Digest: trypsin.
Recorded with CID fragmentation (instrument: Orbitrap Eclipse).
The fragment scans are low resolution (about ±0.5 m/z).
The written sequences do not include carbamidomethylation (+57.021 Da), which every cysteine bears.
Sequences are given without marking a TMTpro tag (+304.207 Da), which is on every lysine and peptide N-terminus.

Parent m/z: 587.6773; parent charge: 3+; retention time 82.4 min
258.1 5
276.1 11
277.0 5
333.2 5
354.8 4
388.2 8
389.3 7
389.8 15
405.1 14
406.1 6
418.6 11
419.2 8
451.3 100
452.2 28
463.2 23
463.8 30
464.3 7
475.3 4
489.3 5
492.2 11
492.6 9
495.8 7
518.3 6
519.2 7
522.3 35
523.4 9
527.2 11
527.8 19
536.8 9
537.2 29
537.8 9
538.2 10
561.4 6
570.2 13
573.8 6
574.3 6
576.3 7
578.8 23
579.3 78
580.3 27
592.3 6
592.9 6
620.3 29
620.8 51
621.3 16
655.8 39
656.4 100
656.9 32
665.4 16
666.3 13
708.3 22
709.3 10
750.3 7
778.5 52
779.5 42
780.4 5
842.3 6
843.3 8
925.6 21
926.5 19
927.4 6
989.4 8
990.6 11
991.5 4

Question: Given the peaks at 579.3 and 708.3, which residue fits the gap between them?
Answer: The gap equals 129.0 and corresponds to glutamate (E), which has a residue mass of 129.0.

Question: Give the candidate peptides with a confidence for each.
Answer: {"NFVLFQEGAK": "99%"}

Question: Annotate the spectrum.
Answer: 451.3: y1, 522.3: y2, 579.3: y3, 708.3: y4, 354.8: y4 2+, 418.6: y5 2+, 492.2: y6 2+, 419.2: b1, 665.4: b3, 778.5: b4, 389.8: b4 2+, 925.6: b5, 463.8: b5 2+, 527.2: b6 2+, 620.8: b8 2+, 656.4: b9 2+, 561.4: y3-H2O, 518.3: b6-H2O 2+, 452.2: y1 iso1, 523.4: y2 iso1, 580.3: y3 iso1, 709.3: y4 iso1

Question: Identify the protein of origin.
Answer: DNA polymerase III subunit alpha (KY5_2042c, A0A291Q5I5), residues 744 to 753.

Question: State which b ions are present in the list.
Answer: b1, b3, b4, b5, b6, b8 and b9.